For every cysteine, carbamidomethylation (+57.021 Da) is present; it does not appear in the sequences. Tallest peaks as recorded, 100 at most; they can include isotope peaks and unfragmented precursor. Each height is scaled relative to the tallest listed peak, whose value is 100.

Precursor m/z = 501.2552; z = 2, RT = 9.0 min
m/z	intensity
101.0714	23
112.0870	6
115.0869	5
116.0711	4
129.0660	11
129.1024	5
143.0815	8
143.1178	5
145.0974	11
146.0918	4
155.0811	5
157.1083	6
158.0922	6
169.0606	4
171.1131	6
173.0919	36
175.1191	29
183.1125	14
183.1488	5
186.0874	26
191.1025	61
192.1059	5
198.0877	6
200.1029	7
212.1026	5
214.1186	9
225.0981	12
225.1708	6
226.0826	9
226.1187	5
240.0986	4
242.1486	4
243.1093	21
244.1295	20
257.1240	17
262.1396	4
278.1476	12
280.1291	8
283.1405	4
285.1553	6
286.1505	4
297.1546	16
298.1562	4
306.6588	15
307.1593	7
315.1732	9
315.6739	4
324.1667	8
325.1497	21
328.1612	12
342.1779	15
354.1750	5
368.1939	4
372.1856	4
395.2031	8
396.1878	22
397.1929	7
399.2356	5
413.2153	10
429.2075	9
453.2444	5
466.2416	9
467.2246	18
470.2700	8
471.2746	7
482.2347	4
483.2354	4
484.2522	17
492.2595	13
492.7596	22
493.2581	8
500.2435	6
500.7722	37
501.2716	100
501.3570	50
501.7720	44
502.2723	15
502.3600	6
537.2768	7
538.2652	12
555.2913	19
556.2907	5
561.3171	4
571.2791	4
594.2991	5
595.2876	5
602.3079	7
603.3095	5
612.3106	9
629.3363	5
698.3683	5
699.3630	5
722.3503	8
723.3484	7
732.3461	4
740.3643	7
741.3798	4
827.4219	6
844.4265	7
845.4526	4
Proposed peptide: QNVAAAGQATA
P(correct): 99%
Mods: none; Theoretical neutral mass: 1000.4938 Da; Error: +2.1 ppm; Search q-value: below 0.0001; Observed mass: 1000.496 Da; Order taken from the database: Q1-N2, T10-A11
Peak labels: a1+ at 101.0714 | int(AA-CO) at 115.0869 | int(AG) at 129.0660 | int(AA) at 143.0815 | int(VA-CO) at 143.1178 | int(GQ-CO) at 158.0922 | int(VA) at 171.1131 | y2-H2O+ at 173.0919 | int(GQ) at 186.0874 | y2+ at 191.1025 | y2+ isotope at 192.1059 | int(QA) at 200.1029 | int(NV) at 214.1186 | b2-H2O+ at 225.0981 | b2-NH3+ at 226.0826 | int(VAA) at 242.1486 | b2+ at 243.1093 | y3-H2O+ at 244.1295 | int(AGQ) at 257.1240 | y3+ at 262.1396 | int(NVA) at 285.1553 | b3-H2O+ at 324.1667 | b3-NH3+ at 325.1497 | int(AAGQ) at 328.1612 | b3+ at 342.1779 | y4-H2O+ at 372.1856 | b4-H2O+ at 395.2031 | b4-NH3+ at 396.1878 | b4-NH3+ isotope at 397.1929 | b4+ at 413.2153 | y5-H2O+ at 429.2075 | b5-H2O+ at 466.2416 | b5-NH3+ at 467.2246 | b5+ at 484.2522 | b6-H2O+ at 537.2768 | b6-NH3+ at 538.2652 | b6+ at 555.2913 | b6+ isotope at 556.2907 | y7-H2O+ at 571.2791 | b7-H2O+ at 594.2991 | b7-NH3+ at 595.2876 | b7+ at 612.3106 | b8+ at 740.3643

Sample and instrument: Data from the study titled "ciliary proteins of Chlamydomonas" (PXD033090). Material from Chlamydomonas reinhardtii was analysed. Sample conditions: strain: 21gr (CC-1690, mt+); genotype: wild type; material: cilia. For digestion, trypsin was used. These are HCD spectra acquired on Q Exactive HF.